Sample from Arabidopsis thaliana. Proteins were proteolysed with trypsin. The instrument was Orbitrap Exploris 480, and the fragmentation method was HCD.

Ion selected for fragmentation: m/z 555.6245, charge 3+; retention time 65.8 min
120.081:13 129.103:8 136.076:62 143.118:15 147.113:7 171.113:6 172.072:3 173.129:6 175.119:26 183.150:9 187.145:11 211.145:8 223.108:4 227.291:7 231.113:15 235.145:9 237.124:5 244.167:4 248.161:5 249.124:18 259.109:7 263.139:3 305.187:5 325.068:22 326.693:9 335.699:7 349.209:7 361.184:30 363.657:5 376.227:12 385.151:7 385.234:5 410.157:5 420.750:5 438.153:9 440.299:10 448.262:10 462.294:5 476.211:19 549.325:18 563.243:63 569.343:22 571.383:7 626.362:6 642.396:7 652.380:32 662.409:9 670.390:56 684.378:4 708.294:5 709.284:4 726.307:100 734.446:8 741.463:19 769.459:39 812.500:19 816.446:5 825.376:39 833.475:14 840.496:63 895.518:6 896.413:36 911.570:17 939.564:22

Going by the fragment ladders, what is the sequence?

Precursor (3+) at m/z 555.6245: neutral mass 1663.852 Da.

y ladder as read from the C-terminus, with water plus a proton (19.018) as the base:
y1 175.119: +156.101 = R
y? 361.184: +186.065 = possibly W, or A + D, or E + G (order not shown)
y? 476.211: +115.027 = D
y? 563.243: +87.032 = S
y? 726.307: +163.064 = Y
y? 825.376: +99.069 = V
y? 896.413: +71.037 = A
From: last y ion; to: whole peptide (MH+); difference: 768.45 = a gap (residues unknown)

Start at 1.007 (a proton) and follow the b series from the N-terminus:
b? 440.299: +439.292 = a gap (residues unknown)
b? 569.343: +129.044 = a mass that would fit E
b? 670.390: +101.047 = T
b? 769.459: +99.069 = V
b? 840.496: +71.037 = A
b? 939.564: +99.068 = V

So far the sequence reads (439.292 Da)(129.044 Da)TVAVYSD(186.065 Da)R, with masses in place of the unread parts.

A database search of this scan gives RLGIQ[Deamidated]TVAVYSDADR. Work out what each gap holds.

439.292: RLGI, 439.291 by calculation
129.044: Q[Deamidated], 129.043 by calculation
186.065: AD, 186.064 by calculation
Calculated mass 1663.853 Da; observed 1663.852 Da.

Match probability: 99%
Assigned peaks: {"y1": 175.119, "y3": 361.184, "y4": 476.211, "y5": 563.243, "y6": 726.307, "y6++": 363.657, "y7": 825.376, "y8": 896.413, "b4": 440.299, "b5": 569.343, "b6": 670.390, "b6++": 335.699, "b7": 769.459, "b7++": 385.234, "b8": 840.496, "b8++": 420.750, "b9": 939.564, "y6-H2O": 708.294, "y6-NH3": 709.284, "b6-H2O": 652.380, "b6-H2O++": 326.693, "b7-H2O++": 376.227, "a6": 642.396, "a7": 741.463, "a8": 812.500, "a9": 911.570, "int LG-CO": 143.118, "int LG": 171.113, "int VY-CO": 235.145, "int VY": 263.139, "immonium Y": 136.076}